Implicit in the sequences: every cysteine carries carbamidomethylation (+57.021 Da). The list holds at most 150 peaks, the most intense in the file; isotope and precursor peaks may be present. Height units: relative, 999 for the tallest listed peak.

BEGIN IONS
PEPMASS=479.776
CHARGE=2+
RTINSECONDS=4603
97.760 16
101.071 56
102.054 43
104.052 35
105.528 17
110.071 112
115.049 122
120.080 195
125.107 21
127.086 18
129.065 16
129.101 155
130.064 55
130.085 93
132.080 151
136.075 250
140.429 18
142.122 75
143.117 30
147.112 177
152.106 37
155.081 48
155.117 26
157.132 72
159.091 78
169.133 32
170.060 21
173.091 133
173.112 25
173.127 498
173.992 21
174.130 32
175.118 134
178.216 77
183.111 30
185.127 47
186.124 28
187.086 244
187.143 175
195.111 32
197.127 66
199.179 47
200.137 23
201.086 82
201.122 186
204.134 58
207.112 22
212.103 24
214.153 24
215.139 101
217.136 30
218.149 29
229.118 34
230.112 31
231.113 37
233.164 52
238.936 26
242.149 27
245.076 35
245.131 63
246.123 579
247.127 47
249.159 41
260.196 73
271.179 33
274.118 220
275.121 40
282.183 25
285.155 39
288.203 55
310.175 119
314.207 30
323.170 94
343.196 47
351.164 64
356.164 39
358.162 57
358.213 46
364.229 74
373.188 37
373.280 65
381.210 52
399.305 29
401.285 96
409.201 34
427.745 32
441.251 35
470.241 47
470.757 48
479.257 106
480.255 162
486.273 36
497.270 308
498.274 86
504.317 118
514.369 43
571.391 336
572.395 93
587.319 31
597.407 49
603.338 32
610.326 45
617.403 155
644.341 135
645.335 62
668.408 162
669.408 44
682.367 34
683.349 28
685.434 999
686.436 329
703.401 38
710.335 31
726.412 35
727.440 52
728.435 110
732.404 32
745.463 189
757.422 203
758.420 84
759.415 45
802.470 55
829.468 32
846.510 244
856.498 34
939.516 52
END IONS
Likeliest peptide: SWNGLILR
Match confidence: near certain
Modifications: none; Molecular formula: C44H71N13O11; Share of listed intensity explained: 30%; From protein: Trafficking protein particle complex subunit 10 (TRAPPC10, P48553); Protein's organism: Homo sapiens; Residues the ladder does not order: S1-W2
Fragment ions: imm W = 159.091, y1 = 175.118, a2 = 246.123, a2 iso1 = 247.127, y2-NH3 = 271.179, b2 = 274.118, b2 iso1 = 275.121, NGL internal = 285.155, y2 = 288.203, y3 = 401.285, y7-NH3(2+) = 427.745, y4 = 514.369, y5 = 571.391, y5 iso1 = 572.395, y6-NH3 = 668.408, y6-NH3 iso1 = 669.408, y6 = 685.434, y6 iso1 = 686.436
Another precursor seems to contribute: LTQIMLLK, 2+, precursor 480.30. Ions: y1 = 147.112, b2 = 215.139, y2 = 260.196, b3 = 343.196, y3 = 373.280, y4 = 504.317, b5 = 587.319, y5 = 617.403, y6 = 745.463, y7 = 846.510

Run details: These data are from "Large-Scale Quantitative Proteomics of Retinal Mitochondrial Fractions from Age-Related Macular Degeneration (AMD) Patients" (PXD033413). The sample was taken from Homo sapiens. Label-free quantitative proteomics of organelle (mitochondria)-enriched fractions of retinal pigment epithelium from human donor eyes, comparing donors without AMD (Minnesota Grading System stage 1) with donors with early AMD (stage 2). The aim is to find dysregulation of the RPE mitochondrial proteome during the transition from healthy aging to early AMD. Sample conditions: material: retinal pigment epithelium, organelle-enriched fraction; clinical group: early AMD (Minnesota Grading System stage 2). Cleaved with trypsin. Spectra were acquired on Orbitrap Fusion Lumos.